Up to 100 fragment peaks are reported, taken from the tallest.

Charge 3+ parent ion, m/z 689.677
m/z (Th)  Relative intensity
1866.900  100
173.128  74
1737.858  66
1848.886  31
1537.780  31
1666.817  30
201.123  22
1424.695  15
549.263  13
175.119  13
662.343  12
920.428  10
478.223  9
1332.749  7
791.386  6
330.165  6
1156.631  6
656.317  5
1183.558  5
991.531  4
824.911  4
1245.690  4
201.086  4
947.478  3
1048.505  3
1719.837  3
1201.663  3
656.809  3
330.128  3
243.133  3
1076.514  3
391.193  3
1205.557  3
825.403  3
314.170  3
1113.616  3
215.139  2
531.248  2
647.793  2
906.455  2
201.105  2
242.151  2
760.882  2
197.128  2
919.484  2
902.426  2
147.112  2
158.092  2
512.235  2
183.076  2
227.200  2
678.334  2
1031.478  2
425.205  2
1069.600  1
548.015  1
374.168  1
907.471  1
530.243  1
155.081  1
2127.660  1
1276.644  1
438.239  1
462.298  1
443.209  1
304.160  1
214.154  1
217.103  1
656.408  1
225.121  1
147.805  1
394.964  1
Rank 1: unidentified
Neutral mass: 2066.009 Da

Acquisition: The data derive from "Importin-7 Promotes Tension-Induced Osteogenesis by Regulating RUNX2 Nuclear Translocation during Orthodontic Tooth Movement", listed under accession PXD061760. The sample derives from Rattus norvegicus. BMSCs after 24 h cyclic tensile strain lysed in IP buffer; immunoprecipitation with anti-IPO7 or IgG on Protein A/G magnetic beads; LC-MS/MS on Q Exactive with HCD fragmentation. Recorded for this sample: material: bone marrow mesenchymal stem cells (lysate); pull-down: anti-IPO7 antibody; extract: immunoprecipitate. Digestion enzyme: trypsin. Measured on Q Exactive. The peak lists were processed by MaxQuant, which moves fragments of known charge to their 1+ m/z.